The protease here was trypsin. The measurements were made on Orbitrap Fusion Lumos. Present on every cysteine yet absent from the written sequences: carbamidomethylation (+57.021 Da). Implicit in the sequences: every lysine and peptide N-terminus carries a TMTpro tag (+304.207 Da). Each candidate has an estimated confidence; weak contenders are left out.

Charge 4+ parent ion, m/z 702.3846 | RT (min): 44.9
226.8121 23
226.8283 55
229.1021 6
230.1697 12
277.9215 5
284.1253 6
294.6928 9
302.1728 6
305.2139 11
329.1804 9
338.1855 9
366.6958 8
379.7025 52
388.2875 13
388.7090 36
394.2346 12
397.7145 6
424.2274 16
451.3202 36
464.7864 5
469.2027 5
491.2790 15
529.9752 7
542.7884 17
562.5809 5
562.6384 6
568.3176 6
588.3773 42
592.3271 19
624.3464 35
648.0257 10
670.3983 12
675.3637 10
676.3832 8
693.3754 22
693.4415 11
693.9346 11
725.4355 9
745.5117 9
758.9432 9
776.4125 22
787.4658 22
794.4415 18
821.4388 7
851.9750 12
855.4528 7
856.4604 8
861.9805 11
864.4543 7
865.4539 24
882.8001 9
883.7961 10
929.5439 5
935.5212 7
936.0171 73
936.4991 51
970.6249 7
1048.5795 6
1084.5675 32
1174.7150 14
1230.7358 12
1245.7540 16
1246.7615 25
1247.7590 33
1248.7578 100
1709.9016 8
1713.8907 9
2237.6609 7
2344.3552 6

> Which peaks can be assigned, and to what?
451.3202: y1, 588.3773: y2, 294.6928: y2^2, 725.4355: y3, 1084.5675: y6, 542.7884: y6^2, 758.9432: y7^2, 529.9752: y8^3, 851.9750: y9^2, 568.3176: y9^3, 936.0171: y11^2, 624.3464: y11^3, 648.0257: y12^3, 491.2790: b2, 592.3271: b3, 693.3754: b4, 865.4539: b6, 936.4991: b7, 861.9805: b12^2, 1048.5795: y14-H2O^2, 675.3637: b4-H2O, 776.4125: b5-H2O, 229.1021: int(PM), 284.1253: int(PAD), 787.4658: int(PADAK), 305.2139: intact tag

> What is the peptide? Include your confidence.
ADTTTAAPADAKPMMHHK
P(correct): 99%